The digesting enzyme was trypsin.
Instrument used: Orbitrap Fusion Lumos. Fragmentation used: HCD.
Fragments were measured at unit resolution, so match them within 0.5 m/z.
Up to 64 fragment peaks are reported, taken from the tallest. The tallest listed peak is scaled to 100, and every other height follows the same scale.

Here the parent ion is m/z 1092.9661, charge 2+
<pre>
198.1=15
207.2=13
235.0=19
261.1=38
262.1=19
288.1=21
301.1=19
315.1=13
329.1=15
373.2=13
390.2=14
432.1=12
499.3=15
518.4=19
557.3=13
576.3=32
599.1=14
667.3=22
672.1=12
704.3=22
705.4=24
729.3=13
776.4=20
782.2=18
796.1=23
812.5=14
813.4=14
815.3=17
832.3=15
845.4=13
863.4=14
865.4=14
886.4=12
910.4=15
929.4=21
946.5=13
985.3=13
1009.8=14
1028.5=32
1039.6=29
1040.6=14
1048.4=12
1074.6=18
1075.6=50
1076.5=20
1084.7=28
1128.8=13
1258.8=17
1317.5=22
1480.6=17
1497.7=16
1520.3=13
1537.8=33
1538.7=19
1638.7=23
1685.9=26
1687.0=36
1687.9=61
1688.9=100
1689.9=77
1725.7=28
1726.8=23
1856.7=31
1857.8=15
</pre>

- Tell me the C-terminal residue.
  R (arginine).

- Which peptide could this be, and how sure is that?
  GSAIMSTGYYDEKDMETMR (high, 99%)

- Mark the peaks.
  1537.8 y12
1856.7 y15
1039.6 y8
1725.7 y14
705.4 b8
1638.7 y13
1726.8 y14 isotope
667.3 y5
1317.5 y10
288.1 y2-H2O
1538.7 y12 isotope
518.4 y4-H2O
782.2 y6
1480.6 y11
1857.8 y15 isotope
198.1 b3-H2O
910.4 y7
329.1 b4
390.2 y3-NH3
863.4 y14^2+
1040.6 y8 isotope
432.1 a5